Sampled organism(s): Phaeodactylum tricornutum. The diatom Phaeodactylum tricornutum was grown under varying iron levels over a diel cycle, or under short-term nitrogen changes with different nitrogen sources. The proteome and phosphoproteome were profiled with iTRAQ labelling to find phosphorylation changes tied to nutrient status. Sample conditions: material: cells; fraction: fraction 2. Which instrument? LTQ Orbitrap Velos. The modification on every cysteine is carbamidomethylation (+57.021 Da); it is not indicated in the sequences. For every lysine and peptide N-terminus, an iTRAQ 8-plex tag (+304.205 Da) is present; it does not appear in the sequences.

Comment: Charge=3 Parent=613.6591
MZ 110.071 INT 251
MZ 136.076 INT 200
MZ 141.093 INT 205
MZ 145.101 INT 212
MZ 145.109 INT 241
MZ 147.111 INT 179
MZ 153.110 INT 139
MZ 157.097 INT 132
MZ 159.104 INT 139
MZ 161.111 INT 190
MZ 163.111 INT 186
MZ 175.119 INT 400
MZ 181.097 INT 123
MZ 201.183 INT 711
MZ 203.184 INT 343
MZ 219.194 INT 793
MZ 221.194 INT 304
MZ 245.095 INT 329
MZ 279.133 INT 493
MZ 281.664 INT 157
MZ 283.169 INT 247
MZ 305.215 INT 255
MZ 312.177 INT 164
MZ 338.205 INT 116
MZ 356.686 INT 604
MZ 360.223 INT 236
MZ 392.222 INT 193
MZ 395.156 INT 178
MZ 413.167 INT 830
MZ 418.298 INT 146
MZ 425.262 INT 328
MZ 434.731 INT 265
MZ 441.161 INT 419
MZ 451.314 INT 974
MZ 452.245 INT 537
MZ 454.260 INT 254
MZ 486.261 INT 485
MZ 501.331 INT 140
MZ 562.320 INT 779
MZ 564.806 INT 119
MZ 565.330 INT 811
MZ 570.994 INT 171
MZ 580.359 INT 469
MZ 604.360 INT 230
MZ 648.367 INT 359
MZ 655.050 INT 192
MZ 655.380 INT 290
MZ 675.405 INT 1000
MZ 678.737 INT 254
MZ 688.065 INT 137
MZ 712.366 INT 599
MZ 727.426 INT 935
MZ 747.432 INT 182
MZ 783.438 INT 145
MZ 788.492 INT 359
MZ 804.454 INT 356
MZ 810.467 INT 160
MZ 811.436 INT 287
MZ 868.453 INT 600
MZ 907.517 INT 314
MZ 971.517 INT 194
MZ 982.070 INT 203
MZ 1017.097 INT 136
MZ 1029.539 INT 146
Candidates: {"M(+15.99)LM(+15.99)VGPM(+15.99)FEK": 0.80, "M(+15.99)LM(+15.99)VGP(+15.99)MFEK": 0.20}
Localization is not certain.
Precursor neutral mass: 1837.955 Da
Fragment annotation (best match): 451.314 y1, 727.426 y3, 565.330 b2, 868.453 b5, 712.366 b3, 452.245 b1, 486.261 y5^2, 580.359 y2, 648.367 b3-64, 804.454 b5-64, 907.517 y5-64, 811.436 b4, 305.215 intact tag, 454.260 y5-64^2, 971.517 y5, 747.432 b4-64, 810.467 y4-64, 783.438 a4, 501.331 b2-64